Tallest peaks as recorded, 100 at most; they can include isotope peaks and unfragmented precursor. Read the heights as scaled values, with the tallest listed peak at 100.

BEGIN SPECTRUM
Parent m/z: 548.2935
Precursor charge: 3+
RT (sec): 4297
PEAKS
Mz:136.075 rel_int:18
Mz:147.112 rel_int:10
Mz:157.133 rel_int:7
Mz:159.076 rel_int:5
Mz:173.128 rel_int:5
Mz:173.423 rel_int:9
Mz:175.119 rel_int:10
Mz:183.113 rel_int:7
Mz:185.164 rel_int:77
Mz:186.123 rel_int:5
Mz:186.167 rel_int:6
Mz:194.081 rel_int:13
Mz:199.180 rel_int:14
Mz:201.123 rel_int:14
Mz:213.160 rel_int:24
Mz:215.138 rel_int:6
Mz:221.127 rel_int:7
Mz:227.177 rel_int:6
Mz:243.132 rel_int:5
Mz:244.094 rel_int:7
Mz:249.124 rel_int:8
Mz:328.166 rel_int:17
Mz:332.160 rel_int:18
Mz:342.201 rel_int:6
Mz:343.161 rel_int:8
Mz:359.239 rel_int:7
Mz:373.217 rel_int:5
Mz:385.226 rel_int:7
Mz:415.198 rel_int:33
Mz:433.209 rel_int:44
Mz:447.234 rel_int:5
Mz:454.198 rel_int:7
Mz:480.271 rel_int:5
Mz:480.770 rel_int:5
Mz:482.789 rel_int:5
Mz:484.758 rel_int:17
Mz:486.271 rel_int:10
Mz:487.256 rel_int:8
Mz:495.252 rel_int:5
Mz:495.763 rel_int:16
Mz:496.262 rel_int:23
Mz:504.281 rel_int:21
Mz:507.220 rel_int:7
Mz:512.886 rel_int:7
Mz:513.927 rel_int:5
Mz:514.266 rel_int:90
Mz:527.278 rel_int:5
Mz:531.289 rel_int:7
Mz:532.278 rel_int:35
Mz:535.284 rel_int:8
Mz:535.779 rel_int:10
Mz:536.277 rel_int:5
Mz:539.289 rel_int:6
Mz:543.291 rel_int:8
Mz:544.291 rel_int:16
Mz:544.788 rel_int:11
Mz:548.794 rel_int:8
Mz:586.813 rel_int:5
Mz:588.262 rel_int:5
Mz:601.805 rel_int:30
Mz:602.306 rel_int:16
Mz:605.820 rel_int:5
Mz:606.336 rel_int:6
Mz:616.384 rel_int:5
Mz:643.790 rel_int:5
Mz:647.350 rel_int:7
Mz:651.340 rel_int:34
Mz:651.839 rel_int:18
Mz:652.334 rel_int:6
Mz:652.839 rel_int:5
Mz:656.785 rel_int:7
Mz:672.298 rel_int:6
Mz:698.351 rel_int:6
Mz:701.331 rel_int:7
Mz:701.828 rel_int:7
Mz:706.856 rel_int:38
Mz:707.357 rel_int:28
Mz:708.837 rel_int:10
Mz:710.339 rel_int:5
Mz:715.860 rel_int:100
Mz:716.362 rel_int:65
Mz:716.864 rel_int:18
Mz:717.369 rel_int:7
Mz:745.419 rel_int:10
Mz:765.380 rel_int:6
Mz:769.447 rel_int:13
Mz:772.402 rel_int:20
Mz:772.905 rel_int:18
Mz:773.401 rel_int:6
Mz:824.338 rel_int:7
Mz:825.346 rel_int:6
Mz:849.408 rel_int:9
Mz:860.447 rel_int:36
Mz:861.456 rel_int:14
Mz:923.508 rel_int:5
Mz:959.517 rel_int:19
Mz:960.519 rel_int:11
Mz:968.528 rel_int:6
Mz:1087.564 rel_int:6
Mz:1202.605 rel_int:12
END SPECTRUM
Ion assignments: 175.119 y1 +R; 359.239 y3 +AL; 616.384 y5 +KE; 745.419 y6 +E; 373.217 y6++; 860.447 y7 +D; 959.517 y8 +V; 1087.564 y9 +Q; 544.291 y9++; 1202.605 y10 +D; 601.805 y10++; 651.340 y11++ +V; 715.860 y12++ +E; 772.402 y13++ +I; 213.160 b2 +VI; 342.201 b3 +E; 535.284 y9-H2O++; 535.779 y9-NH3++; 706.856 y12-H2O++; 185.164 a2; 343.161 internal-VDQ; 186.167 a2 isotope; 536.277 y9-NH3++ isotope; 544.788 y9++ isotope; 602.306 y10++ isotope; 651.839 y11++ isotope; 707.357 y12-H2O++ isotope; 716.362 y12++ isotope; 716.864 y12++ 2nd isotope; 717.369 y12++ 3rd isotope; 772.905 y13++ isotope; 773.401 y13++ 2nd isotope; 861.456 y7 isotope; 960.519 y8 isotope
Peptide: VIEVDQVDEKEALR
Certainty: 0.99
Mass error: +0.8 ppm
Bond coverage: 11 of 13
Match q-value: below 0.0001
Protein match: Cytidylate kinase (CLOSTASPAR_05674, C0D8S5)
Protein positions: 143-156
Residues whose order the peaks leave open: K10-E11, A12-L13

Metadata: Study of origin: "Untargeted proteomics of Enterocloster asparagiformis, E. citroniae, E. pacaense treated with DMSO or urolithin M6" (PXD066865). Sample conditions: material: cell lysate; treatment: vehicle (DMSO); time: 4 h. The proteins were cleaved with trypsin. Run on Orbitrap Fusion.